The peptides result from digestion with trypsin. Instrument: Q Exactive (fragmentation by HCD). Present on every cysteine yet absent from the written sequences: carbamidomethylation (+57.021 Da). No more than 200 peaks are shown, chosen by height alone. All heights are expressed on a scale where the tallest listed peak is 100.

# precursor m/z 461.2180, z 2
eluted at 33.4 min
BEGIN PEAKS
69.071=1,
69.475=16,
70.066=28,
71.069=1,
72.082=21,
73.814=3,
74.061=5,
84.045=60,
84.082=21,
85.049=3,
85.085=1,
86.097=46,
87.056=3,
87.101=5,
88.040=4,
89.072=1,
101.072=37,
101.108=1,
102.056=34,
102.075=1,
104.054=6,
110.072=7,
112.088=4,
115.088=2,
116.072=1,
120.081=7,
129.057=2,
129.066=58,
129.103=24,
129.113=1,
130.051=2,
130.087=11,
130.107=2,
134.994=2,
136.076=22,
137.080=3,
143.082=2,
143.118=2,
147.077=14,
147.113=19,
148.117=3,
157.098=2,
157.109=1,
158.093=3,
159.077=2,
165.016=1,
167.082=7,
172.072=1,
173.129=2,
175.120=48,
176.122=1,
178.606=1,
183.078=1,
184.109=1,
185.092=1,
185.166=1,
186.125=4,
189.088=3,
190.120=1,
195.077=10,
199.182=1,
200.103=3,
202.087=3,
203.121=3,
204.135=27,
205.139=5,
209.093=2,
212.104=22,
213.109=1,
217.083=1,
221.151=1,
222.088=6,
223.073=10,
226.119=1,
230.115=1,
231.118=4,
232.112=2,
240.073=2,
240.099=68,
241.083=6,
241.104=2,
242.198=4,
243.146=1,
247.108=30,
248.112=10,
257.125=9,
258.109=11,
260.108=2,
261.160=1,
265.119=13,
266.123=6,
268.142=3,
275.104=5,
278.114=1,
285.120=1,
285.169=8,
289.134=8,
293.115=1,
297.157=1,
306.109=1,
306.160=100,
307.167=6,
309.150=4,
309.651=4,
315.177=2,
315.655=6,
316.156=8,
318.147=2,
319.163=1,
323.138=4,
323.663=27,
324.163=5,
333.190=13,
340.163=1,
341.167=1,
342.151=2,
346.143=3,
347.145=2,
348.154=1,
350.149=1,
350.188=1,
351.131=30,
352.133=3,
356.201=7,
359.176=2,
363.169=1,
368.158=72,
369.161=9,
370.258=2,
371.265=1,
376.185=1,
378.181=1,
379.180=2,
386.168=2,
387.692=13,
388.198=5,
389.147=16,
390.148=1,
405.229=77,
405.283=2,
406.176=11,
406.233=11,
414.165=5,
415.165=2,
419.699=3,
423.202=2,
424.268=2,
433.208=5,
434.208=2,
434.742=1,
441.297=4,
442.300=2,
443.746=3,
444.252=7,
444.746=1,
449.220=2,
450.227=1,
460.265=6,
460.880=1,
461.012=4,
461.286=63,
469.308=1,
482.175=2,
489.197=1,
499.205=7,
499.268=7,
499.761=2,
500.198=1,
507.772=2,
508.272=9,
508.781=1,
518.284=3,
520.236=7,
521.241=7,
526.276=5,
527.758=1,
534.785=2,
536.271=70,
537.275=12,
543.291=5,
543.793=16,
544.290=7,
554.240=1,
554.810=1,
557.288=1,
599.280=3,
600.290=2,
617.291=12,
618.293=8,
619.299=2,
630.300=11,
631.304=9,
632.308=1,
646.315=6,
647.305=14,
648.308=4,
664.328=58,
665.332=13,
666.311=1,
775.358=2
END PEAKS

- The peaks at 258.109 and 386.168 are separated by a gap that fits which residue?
  A gap of 128.059 fits glutamine (Q), residue mass 128.059.

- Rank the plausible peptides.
  EQQMVMR (firm, 99%)

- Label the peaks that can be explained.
  - immonium V, 72.082
- immonium E-H2O, 84.045
- immonium E-H2O iso1, 85.049
- immonium Q, 101.072
- a(1), 102.056
- immonium Q iso1, 102.075
- immonium M, 104.054
- immonium R-NH3, 112.088
- immonium R, 129.113
- y(1)-H2O, 157.109
- y(1)-NH3, 158.093
- y(1), 175.120
- y(1) iso1, 176.122
- int. MV-CO, 203.121
- a(2), 230.115
- int. MV, 231.118
- int. QM-CO, 232.112
- b(2)-H2O, 240.099
- b(2)-NH3, 241.083
- b(2)-H2O iso1, 241.104
- int. QQ, 257.125
- b(2), 258.109
- int. QM, 260.108
- y(2)-NH3, 289.134
- y(2), 306.160
- y(2) iso1, 307.167
- int. QMV, 359.176
- b(3)-H2O, 368.158
- b(3)-H2O iso1, 369.161
- b(3), 386.168
- y(3), 405.229
- y(3) iso1, 406.233
- y(4), 536.271
- y(4) iso1, 537.275
- y(5)-NH3, 647.305
- y(5)-NH3 iso1, 648.308
- y(5), 664.328
- y(5) iso1, 665.332
- y(6)-NH3, 775.358

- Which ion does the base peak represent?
  mz=306.160; ion=y(2); description=the last 2 residues (MR), charge 1+

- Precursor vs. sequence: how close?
  Using the theoretical m/z of 461.2177, one obtains an error of +0.7 ppm.